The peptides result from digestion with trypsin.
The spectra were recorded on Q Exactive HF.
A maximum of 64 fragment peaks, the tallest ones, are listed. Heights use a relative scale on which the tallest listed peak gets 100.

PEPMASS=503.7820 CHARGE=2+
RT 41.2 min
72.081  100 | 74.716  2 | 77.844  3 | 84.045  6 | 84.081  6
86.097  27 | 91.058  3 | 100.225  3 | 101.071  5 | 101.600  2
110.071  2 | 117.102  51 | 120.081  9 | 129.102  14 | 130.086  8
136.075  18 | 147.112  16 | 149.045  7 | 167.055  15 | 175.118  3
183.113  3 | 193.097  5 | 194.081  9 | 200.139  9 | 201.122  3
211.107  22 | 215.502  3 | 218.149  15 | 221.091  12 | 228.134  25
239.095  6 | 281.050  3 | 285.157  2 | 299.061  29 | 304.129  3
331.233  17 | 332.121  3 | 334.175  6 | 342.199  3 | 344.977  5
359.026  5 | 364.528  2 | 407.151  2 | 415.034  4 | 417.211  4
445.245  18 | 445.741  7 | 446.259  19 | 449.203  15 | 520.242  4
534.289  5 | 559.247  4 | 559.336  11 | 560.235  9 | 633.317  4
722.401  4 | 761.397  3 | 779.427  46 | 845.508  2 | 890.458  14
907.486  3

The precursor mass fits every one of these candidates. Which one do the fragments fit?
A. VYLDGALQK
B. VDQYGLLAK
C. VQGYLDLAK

C

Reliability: 0.99
Explained peaks: 147.112 -> y(1); 218.149 -> y(2); 331.233 -> y(3); 446.259 -> y(4); 722.401 -> y(6); 779.427 -> y(7); 907.486 -> y(8); 228.134 -> b(2); 285.157 -> b(3); 129.102 -> y(1)-H2O; 130.086 -> y(1)-NH3; 201.122 -> y(2)-NH3; 890.458 -> y(8)-NH3; 445.245 -> y(8)-H2O++; 211.107 -> b(2)-NH3; 200.139 -> a(2); 193.097 -> int GY-CO; 221.091 -> int GY; 334.175 -> int GYL; 342.199 -> int LDL; 449.203 -> int GYLD; 72.081 -> imm. V; 84.045 -> imm. Q-NH3; 84.081 -> imm. K-NH3; 86.097 -> imm. L/I; 101.071 -> imm. Q; 136.075 -> imm. Y